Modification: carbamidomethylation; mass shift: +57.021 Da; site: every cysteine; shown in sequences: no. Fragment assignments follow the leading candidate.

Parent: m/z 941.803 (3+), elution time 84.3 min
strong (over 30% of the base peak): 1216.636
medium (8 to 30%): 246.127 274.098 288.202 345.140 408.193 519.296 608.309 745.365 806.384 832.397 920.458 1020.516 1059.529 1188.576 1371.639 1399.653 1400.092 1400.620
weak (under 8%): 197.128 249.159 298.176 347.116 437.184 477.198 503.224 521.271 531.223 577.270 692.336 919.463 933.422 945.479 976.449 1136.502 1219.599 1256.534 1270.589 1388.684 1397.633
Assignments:
y10 1216.636
y8 1020.516
y6 806.384
y2 288.202
b13 1397.633
y7 919.463
internal PVT 298.176
internal QCEL 531.223
y4 577.270
b7 692.336
Interpretation: VGDSFSVEVSFENPLPVTLTQCELR (prob. 0.90)
PTMs: only the fixed ones
Molecular formula: C124H195N31O42S
Calculated monoisotopic mass: 2822.3797 Da
Explained intensity: 39%
Neutral mass: 2822.387 Da
Stretches of unproven order: V1-V7, E8-N13, P14-L15, P16-V17, T20-Q21, C22-E23, L24-R25

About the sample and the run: Biological source: Dreissena polymorpha. Enzyme: trypsin. Tandem mass spectra were obtained on Q Exactive.